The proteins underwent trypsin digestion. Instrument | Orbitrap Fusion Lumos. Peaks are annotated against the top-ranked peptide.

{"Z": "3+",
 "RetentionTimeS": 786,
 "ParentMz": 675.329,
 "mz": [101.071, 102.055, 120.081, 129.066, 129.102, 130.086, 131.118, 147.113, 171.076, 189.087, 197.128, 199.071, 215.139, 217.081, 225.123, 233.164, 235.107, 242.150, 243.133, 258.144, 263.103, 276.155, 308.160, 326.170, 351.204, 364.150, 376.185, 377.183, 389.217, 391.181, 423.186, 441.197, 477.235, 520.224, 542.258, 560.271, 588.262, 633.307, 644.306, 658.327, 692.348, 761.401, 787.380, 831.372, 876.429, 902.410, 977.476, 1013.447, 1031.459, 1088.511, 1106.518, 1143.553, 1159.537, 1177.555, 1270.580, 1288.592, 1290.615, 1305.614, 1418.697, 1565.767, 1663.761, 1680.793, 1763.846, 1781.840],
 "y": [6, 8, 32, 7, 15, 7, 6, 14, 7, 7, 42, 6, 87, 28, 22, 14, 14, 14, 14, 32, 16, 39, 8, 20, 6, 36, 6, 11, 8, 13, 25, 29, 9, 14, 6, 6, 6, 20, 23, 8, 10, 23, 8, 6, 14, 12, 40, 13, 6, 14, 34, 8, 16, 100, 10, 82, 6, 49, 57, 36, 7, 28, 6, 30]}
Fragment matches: 1177.555 -> y10; 215.139 -> a2; 1288.592 -> y11-NH3; 1418.697 -> y12; 1305.614 -> y11; 977.476 -> y8; 276.155 -> y2; 1565.767 -> y13; 364.150 -> int. TDF; 1106.518 -> y9; 120.081 -> imm. F; 258.144 -> y2-H2O; 1781.840 -> y15; 441.197 -> b4-H2O; 217.081 -> int. TD; 1680.793 -> y14; 761.401 -> y6; 644.306 -> y11-H2O++; 225.123 -> b2-H2O; 326.170 -> b3-H2O; 633.307 -> y5; 263.103 -> int. DF; 1159.537 -> y10-H2O; 129.102 -> y1-H2O; 242.150 -> int. LQ; 520.224 -> y4; 243.133 -> b2; 235.107 -> int. DF-CO; 1088.511 -> y9-H2O; 147.113 -> y1; 876.429 -> y7; 391.181 -> y3; 477.235 -> int. LTDF; 102.055 -> a1; 389.217 -> int. FLQ; 130.086 -> y1-NH3; 1663.761 -> y14-NH3; 189.087 -> int. TD-CO; 376.185 -> int. DFL; 101.071 -> imm. Q; 588.262 -> b5-H2O; 199.071 -> int. TD-H2O
Putative IDs:
  ELTDFLQAETDKLEDEK - very high
Calculated monoisotopic mass: 2022.9633 Da; Share of listed intensity explained: 82%; Backbone bonds with an ion: 15 of 16; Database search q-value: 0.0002; Precursor neutral mass: 2022.965 Da